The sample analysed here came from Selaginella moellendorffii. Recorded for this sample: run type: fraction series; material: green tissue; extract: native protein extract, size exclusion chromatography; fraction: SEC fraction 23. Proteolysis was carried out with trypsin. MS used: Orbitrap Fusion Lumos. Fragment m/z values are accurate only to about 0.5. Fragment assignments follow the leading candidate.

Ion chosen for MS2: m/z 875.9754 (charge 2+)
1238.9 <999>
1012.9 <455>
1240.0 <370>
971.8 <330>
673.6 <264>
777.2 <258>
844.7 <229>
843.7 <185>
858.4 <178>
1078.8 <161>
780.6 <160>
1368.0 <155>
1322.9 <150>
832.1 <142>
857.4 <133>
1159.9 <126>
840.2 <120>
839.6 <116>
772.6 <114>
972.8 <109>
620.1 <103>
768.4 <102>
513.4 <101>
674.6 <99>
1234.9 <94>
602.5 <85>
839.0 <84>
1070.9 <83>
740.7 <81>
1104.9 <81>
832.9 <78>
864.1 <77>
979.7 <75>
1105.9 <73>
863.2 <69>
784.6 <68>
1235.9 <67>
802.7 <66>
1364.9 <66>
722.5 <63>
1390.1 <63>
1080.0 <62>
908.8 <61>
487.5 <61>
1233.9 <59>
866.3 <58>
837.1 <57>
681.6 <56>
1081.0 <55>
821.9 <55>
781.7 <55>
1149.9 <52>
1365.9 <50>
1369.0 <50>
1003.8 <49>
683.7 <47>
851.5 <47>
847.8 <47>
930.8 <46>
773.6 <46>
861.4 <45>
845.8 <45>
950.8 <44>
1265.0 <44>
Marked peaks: 487.5 [y4], 602.5 [y5], 673.6 [y6], 772.6 [y7], 843.7 [y8], 971.8 [y9], 1070.9 [y10], 1238.9 [y12], 620.1 [y12^2], 1368.0 [y13], 777.2 [y15^2], 513.4 [b5], 681.6 [b7], 780.6 [b8], 908.8 [b9], 979.7 [b10], 1078.8 [b11], 1149.9 [b12], 674.6 [y6 iso1], 773.6 [y7 iso1], 781.7 [b8 iso1], 972.8 [y9 iso1], 1240.0 [y12 iso1], 1369.0 [y13 iso1]
Ranking: {"VVGQEPAVQAVADAIQR": "very high"}
Mods: none | Chemical formula: C75H127N23O25 | Monoisotopic mass: 1749.9373 Da | Mass error: -0.6 ppm | Explained intensity: 53% | Cleavages seen: 10 of 16 | Order not fixed by the main ion series: G3-Q4, P6-A7, A14-R17